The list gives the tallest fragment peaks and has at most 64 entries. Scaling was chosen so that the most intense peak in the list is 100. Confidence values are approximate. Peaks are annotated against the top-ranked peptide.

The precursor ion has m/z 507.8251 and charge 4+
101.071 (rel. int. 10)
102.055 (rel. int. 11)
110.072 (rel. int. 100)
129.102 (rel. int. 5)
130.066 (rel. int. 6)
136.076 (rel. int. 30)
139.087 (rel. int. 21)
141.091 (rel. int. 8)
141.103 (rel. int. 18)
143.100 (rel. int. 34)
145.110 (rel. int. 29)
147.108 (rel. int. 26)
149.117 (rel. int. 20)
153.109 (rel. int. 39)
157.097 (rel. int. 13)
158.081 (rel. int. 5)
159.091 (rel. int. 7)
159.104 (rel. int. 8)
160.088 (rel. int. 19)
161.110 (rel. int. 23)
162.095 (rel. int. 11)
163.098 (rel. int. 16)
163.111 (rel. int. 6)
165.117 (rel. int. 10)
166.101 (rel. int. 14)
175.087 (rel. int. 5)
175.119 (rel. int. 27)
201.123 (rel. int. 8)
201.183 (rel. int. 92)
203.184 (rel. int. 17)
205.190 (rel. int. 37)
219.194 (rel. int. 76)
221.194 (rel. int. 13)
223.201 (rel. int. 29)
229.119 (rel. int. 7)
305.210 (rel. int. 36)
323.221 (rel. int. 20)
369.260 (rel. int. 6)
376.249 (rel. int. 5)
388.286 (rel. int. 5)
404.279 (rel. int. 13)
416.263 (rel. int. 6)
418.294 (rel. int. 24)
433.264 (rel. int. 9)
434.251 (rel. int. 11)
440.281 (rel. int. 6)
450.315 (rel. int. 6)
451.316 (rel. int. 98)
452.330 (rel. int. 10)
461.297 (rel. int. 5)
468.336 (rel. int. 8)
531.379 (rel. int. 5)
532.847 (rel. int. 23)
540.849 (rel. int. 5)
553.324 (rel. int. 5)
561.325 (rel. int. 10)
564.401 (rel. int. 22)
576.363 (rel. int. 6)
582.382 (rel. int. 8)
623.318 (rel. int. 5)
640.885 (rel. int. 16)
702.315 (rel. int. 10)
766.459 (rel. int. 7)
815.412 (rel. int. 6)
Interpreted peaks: {"immonium E": 102.055, "cleaved tag": 305.210, "b1": 404.279, "y5^2": 433.264, "y1": 451.316, "b4^2": 532.847, "y2": 564.401, "b5^2": 582.382, "y4": 766.459}
Putative peptide: (itraq8)-VK(itraq8)VEVVSDLK(itraq8)
Conf.: 0.99
Close rivals: none
Error: -2.2 ppm | Source protein: Zgc:152830 (A0A3Q1FQX3) | Position in protein: 209-218 | Organism: Acanthochromis polyacanthus | Precursor neutral mass: 2027.271 Da | Stretches of unproven order: K2-E4, S7-D8

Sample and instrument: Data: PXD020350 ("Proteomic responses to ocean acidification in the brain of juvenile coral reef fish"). Sampled organism(s): Acanthochromis polyacanthus. Sample conditions: material: whole brain; time: juvenile, 5 weeks old; extract: protein, tryptic peptides, SCX fractionated; mixed channels: control and elevated CO2 (short-term, long-term, inter-generational) for sensitive and tolerant parental phenotypes. Digestion was done with trypsin. Acquisition was done on Q Exactive HF.